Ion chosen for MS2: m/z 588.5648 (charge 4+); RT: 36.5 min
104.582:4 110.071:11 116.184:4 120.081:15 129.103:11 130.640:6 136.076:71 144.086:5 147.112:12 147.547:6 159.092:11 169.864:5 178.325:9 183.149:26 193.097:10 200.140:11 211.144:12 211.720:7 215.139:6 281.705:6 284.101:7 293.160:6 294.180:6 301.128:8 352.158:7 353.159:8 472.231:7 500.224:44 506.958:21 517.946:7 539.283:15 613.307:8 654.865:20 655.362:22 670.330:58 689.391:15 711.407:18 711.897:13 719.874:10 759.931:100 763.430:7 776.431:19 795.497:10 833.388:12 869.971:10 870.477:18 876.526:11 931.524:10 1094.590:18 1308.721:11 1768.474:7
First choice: HSQFIGYPITLYLEKEREK
Reliability: weak
Alternative assignments: HSQFLGYPITLYLEKEREK - weak
Leucine and isoleucine cannot be told apart here.
Labelled peaks (top candidate):
y_12++ 759.931
Y immonium 136.076
b_6 670.330
b_4 500.224
int PI-CO 183.149
y_10++ iso1 655.362
y_12+++ 506.958
y_10++ 654.865
y_8 1094.590
y_11++ 711.407
y_14++ iso1 870.477
y_8-NH3++ 539.283
y_5 689.391
F immonium 120.081
int PI 211.144
b_7 833.388
y_1 147.112
H immonium 110.071
y_10 1308.721
y_1-H2O 129.103
y_14++ 869.971
y_7 931.524
b_3 353.159
b_5 613.307
a_4 472.231
int IT 215.139

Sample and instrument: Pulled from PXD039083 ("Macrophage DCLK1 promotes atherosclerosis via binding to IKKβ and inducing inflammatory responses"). The specimen is from Homo sapiens. Sample details: strain: HEK293T; material: cell lysate immunoprecipitate; genotype: Flag-DCLK1 overexpression; extract: co-immunoprecipitation. Enzyme used for proteolysis: trypsin. Spectra from Q Exactive Plus, fragmentation method HCD.